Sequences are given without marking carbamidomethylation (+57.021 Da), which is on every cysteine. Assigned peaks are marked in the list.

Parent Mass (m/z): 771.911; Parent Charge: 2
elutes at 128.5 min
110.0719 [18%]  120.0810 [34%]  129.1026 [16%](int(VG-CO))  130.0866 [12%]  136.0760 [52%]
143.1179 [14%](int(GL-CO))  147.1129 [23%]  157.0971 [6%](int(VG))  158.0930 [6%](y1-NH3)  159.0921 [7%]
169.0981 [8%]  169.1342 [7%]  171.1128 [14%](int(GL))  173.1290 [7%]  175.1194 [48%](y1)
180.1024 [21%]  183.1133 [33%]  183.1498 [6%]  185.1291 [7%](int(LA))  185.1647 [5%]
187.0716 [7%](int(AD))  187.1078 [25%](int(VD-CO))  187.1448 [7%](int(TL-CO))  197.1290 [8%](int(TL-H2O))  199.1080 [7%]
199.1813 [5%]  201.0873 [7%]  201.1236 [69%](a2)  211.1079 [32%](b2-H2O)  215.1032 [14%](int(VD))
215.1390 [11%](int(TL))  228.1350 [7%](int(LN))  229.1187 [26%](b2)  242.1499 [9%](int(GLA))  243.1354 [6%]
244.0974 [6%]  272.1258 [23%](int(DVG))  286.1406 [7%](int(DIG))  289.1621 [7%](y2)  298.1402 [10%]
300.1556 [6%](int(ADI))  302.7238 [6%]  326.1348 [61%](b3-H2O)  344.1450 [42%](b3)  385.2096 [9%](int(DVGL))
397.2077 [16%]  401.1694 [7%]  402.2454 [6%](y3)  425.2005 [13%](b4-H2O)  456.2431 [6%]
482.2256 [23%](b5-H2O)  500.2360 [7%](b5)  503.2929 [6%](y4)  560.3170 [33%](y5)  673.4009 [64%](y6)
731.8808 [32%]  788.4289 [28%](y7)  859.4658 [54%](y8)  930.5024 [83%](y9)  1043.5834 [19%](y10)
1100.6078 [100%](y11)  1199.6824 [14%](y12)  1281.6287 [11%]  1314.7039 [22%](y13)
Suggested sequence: EVDVGLAADIGTLNR, probability 99%
PTMs: none
Chemical formula: C65H111N19O24
Calculated monoisotopic mass: 1541.8049 Da
Explained intensity: 73%
Backbone bonds with an ion: 13 of 14
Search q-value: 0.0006
From protein: Delta(3,5)-Delta(2,4)-dienoyl-CoA isomerase, mitochondrial (CELE_Y25C1A.13, Q9TYL2)
Species: Caenorhabditis elegans
Neutral mass: 1541.807 Da

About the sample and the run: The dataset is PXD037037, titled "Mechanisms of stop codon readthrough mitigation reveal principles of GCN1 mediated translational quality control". The study covers Caenorhabditis elegans and Homo sapiens. The proteins had been digested by trypsin. MS instrument: Q Exactive HF | fragmentation: HCD.